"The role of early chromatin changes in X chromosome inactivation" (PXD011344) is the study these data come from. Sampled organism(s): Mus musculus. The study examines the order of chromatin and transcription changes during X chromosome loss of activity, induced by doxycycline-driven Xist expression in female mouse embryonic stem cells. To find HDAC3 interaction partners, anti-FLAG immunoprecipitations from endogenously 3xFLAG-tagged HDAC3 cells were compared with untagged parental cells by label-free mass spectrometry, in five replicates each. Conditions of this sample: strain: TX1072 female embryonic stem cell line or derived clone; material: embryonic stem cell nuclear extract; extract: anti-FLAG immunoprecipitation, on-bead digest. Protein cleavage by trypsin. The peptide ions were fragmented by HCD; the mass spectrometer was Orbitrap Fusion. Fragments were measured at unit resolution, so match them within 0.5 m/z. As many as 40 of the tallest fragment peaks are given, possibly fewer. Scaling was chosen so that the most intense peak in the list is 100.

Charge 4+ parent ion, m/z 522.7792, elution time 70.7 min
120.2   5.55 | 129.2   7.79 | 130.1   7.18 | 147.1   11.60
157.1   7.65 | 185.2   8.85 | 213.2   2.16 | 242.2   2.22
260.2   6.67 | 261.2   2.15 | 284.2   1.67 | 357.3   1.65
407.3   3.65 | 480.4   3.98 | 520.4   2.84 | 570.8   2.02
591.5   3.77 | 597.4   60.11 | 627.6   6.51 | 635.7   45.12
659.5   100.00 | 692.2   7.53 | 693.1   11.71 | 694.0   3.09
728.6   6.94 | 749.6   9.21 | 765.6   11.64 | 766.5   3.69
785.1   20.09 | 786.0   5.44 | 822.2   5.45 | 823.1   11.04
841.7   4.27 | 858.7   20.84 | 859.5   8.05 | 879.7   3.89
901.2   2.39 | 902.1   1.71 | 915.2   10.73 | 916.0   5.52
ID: LADYRYGREEMLALFLK
Reliability: 0.99
PTMs: none
Matched intensity: 73%
Bonds covered: 10 of 16
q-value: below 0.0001
Measured neutral mass: 2087.088 Da
Peaks accounted for: immonium F at 120.2; y1-H2O at 129.2; y1 at 147.1; a2 at 157.1; b2 at 185.2; y2-H2O at 242.2; y2 at 260.2; y3 at 407.3; y4 at 520.4; y14 3+ at 597.4; b10 2+ at 627.6; y15 3+ at 635.7; y16 3+ at 659.5; b11 2+ at 693.1; b12 2+ at 749.6; b13 2+ at 785.1; b14 2+ at 841.7; b15 2+ at 915.2